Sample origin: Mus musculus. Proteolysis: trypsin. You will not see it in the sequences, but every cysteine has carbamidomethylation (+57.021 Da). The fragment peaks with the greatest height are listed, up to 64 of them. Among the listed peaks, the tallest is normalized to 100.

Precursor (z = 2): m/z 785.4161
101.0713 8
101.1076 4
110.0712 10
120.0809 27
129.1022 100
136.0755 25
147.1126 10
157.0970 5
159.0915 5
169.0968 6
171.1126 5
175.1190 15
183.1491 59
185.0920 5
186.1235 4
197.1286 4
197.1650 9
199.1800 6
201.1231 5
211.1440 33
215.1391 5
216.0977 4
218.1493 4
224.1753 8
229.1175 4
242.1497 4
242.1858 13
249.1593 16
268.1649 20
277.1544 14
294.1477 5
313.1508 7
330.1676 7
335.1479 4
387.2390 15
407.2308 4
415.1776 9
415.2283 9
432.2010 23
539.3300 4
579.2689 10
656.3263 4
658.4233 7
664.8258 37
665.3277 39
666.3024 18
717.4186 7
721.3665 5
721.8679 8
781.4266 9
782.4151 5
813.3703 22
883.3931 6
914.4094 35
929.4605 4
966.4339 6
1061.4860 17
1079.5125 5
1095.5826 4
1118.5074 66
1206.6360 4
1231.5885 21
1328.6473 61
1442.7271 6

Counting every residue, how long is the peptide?
13 residues in total.

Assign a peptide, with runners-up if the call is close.
KLPLGFTFSFPCR (very high)

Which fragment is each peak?
a1+ (101.1076); imm(F) (120.0809); internal-LG (171.1126); y1+ (175.1190); internal-LP-CO (183.1491); internal-LP (211.1440); b2-H2O+ (224.1753); b2+ (242.1858); internal-PLG (268.1649); y2+ (335.1479); y3-NH3+ (415.1776); y3+ (432.2010); y4+ (579.2689); y11++ (664.8258); y11++ M+1 (665.3277); y5+ (666.3024); y12++ (721.3665); y12++ M+1 (721.8679); y6+ (813.3703); y7+ (914.4094); y8+ (1061.4860); y9+ (1118.5074); y10+ (1231.5885); y11+ (1328.6473)

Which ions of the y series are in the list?
y1, y2, y3, y4, y5, y6, y7, y8, y9, y10, y11 and y12.

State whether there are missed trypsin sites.
1 left uncut: after K1.

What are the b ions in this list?
b2.

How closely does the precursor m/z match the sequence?
Theoretical m/z 785.4160; mass error +0.2 ppm.